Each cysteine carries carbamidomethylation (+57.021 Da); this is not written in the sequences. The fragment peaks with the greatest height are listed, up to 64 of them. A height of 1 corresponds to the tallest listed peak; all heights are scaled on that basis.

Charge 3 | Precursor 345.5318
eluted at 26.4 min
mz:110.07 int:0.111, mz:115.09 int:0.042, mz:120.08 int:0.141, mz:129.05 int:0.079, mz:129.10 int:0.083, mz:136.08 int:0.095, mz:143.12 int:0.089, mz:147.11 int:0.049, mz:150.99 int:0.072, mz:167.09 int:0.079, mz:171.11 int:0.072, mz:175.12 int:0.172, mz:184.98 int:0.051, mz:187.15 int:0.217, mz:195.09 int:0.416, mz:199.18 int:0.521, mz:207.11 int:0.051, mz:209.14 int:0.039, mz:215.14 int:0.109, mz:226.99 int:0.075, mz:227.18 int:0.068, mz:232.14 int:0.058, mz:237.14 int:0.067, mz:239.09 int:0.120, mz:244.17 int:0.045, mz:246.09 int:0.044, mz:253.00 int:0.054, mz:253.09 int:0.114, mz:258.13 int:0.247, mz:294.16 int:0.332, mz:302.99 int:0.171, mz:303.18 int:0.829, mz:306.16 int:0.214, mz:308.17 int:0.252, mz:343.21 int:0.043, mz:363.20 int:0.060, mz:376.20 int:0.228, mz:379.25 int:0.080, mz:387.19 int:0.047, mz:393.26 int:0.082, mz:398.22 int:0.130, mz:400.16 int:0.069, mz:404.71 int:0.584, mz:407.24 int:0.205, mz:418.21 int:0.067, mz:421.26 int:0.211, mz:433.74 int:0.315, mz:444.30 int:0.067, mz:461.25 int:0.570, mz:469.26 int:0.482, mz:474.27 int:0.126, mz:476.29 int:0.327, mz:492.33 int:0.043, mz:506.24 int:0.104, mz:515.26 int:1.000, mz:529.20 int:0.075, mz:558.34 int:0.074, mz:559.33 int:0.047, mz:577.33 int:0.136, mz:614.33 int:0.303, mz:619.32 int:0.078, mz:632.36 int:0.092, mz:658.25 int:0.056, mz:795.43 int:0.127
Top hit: LIGHVPDQR, secure
Calculated mass: 1033.5669 Da
Explained intensity: 59%
Protein's organism: Homo sapiens
Order taken from the database: none
Explained peaks: imm H (110.07); internal IG-CO (143.12); internal GH-CO (167.09); internal IG (171.11); y1+ (175.12); internal GH (195.09); a2+ (199.18); internal HV-CO (209.14); b2+ (227.18); internal HV (237.14); y4++ (258.13); internal GHV (294.16); y2+ (303.18); internal IGH (308.17); y6++ (376.20); a4+ (393.26); y7++ (404.71); internal IGHV (407.24); y3+ (418.21); b4+ (421.26); y8++ (461.25); y4+ (515.26); y5+ (614.33)

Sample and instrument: The biological source of the sample is Homo sapiens. Fragmentation = HCD.